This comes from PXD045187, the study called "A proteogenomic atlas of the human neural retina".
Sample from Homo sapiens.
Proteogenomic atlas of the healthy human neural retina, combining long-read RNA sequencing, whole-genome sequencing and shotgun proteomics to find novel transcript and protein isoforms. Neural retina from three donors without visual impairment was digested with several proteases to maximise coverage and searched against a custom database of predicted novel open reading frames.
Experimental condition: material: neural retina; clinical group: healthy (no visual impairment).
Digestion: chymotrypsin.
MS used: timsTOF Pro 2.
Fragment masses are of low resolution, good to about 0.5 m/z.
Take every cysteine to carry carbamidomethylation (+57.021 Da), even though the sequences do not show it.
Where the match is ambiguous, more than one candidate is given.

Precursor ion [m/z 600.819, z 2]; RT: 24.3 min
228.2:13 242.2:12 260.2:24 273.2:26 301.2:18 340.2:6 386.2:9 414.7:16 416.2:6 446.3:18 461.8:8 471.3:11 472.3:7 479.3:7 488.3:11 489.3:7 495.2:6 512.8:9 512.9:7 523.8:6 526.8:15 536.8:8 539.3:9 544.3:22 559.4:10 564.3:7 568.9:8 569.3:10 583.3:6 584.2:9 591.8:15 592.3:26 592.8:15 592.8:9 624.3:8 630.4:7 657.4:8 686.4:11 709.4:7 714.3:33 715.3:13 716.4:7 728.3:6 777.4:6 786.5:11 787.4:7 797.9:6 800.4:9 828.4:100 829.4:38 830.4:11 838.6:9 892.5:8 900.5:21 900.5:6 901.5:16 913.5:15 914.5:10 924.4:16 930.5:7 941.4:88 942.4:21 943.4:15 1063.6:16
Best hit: HYNEGLNIKL [confident, 99%]
Modifications: none; Elemental formula: C54H85N15O16; Intensity explained: 60%; Residues whose order the peaks leave open: G5-L6, K9-L10
Annotated peaks: 242.2: y2-H2O | 260.2: y2 | 273.2: a2 | 301.2: b2 | 414.7: b7++ | 471.3: b8++ | 544.3: b4 | 584.2: b5-NH3 | 591.8: prec-H2O++ | 657.4: y6 | 686.4: a6 | 714.3: b6 | 715.3: b6 isotope | 786.5: y7 | 787.4: y7 isotope | 800.4: a7 | 828.4: b7 | 829.4: b7 isotope | 900.5: y8 | 913.5: a8 | 924.4: b8-NH3 | 941.4: b8 | 942.4: b8 isotope | 1063.6: y9